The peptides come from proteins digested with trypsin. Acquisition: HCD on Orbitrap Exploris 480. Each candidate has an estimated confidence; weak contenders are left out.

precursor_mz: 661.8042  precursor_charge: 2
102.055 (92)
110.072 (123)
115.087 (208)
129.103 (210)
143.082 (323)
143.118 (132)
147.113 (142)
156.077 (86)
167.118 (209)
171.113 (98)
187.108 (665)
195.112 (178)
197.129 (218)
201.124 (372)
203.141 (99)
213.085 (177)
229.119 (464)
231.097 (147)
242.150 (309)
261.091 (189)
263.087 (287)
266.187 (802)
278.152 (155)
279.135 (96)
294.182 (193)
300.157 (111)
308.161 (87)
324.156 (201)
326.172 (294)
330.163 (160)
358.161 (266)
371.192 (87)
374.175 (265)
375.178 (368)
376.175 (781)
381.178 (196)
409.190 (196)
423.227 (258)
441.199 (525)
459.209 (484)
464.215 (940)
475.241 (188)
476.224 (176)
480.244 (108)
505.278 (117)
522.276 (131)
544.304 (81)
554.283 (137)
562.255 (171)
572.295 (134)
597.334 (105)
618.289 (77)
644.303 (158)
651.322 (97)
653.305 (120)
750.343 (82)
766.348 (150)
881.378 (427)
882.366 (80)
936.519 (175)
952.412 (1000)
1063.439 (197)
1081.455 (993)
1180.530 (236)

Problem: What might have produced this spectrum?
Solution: AAVEADDELMMK
Probability: 99%

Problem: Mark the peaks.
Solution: y8 at 952.412, y9 at 1081.455, internal LMM at 376.175, y7 at 881.378, b2 at 143.082, b3 at 242.150, internal DEL at 358.161, internal ELM at 374.175, y10 at 1180.530, y1-H2O at 129.103, a2 at 115.087, y9-H2O at 1063.439, y3 at 409.190, y2 at 278.152, y6 at 766.348, y1 at 147.113, y4 at 522.276, internal AVE at 300.157, y5 at 651.322, E immonium at 102.055, b4 at 371.192